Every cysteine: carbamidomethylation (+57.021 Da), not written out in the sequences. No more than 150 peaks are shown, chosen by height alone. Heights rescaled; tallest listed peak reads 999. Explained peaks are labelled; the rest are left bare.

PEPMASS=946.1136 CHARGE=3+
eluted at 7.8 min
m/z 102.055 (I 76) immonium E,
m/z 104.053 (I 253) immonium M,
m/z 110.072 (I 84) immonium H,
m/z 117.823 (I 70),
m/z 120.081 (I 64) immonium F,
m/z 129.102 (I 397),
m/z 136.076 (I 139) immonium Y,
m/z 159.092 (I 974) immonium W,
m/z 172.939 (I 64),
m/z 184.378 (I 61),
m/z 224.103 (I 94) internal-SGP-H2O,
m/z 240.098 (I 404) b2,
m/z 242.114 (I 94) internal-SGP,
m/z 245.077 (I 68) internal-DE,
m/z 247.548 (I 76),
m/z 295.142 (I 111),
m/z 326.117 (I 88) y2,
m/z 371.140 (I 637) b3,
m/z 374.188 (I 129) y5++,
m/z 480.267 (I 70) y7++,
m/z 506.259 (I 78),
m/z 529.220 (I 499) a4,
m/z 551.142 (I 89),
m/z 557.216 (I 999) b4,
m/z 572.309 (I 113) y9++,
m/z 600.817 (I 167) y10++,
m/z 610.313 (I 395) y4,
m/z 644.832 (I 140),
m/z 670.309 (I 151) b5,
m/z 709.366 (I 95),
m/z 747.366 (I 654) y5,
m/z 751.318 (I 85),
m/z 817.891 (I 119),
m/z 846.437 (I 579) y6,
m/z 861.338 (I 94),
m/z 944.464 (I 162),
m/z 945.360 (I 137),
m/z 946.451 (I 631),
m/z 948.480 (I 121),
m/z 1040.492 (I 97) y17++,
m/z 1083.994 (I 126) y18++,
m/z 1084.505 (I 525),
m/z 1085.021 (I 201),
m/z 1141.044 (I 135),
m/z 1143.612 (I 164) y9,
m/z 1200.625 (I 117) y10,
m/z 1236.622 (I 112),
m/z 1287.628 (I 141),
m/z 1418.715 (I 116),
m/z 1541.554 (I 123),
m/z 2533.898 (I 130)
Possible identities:
1) [-17.0265]-QQMWISKQEYDESGPSIVHRKCF 0.99
Modified residues: cyclisation to pyroglutamate on the N-terminus
Error: +2.9 ppm
Explained intensity: 64%
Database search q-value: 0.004
Observed mass: 2835.319 Da

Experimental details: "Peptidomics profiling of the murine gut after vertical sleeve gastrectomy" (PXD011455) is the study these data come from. Species of origin: Mus musculus. Sample conditions: extract: 80% acetonitrile supernatant, HLB solid phase extraction, reduced and alkylated peptides. The workflow contained no protease digestion step. The mass spectrometer used for acquisition was Q Exactive.